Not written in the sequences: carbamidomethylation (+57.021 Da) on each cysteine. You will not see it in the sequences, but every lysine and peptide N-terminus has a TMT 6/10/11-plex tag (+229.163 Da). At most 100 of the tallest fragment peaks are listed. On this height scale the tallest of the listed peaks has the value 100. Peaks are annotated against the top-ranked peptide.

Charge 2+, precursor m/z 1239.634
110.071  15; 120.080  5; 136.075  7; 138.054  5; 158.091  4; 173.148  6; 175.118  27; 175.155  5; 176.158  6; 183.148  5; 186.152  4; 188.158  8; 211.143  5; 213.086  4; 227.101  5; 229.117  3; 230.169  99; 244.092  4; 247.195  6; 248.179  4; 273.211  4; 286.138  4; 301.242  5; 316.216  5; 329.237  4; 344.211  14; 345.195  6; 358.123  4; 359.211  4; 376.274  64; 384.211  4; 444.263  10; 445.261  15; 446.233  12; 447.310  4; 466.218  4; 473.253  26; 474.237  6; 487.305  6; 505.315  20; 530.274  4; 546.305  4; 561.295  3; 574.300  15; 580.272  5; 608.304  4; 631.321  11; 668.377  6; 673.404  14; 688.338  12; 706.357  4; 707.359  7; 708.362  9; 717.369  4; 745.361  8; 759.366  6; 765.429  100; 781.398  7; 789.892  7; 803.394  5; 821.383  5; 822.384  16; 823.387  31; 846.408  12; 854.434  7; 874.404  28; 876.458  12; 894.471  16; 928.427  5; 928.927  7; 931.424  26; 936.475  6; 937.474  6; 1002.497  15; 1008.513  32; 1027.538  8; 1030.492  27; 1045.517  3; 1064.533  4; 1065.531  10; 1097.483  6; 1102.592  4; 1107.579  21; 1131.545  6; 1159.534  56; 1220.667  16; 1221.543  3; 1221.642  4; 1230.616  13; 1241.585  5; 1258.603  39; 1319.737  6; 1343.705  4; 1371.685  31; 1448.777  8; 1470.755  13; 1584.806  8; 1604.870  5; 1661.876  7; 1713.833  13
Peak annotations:
376.274 y1 +K
505.315 y2 +E
668.377 y3 +Y
765.429 y4 +P
894.471 y5 +E
1008.513 y6 +N
1107.579 y7 +V
1220.667 y8 +L
1319.737 y9 +V
1448.777 y10 +E
1604.870 y12 +GV
344.211 b1 +N
473.253 b2 +E
574.300 b3 +T
631.321 b4 +G
688.338 b5 +G
745.361 b6 +G
874.404 b7 +E
931.424 b8 +G
1030.492 b9 +V
1159.534 b10 +E
1258.603 b11 +V
1371.685 b12 +L
1470.755 b13 +V
1584.806 b14 +N
1713.833 b15 +E
487.305 y2-18
876.458 y5-18
1241.585 b11-17
316.216 a1
445.261 a2
546.305 a3
717.369 a6
846.408 a7
1002.497 a9
1131.545 a10
1230.616 a11
227.101 internal-EP
229.117 internal-VE
244.092 internal-NE
286.138 internal-EGV
136.075 imm(Y)
230.169 cleaved tag
Best hit: NETGGGEGVEVLVNEPYEK
Probability: 0.99
Formula: C102[13C]8H174N24[15N]2O38; Matched intensity: 69%; Backbone bonds with an ion: 18 of 18; Precursor neutral mass: 2477.253 Da; Order not shown by the fragments: none

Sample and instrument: The sample was digested using trypsin. Tandem mass spectra were obtained by HCD.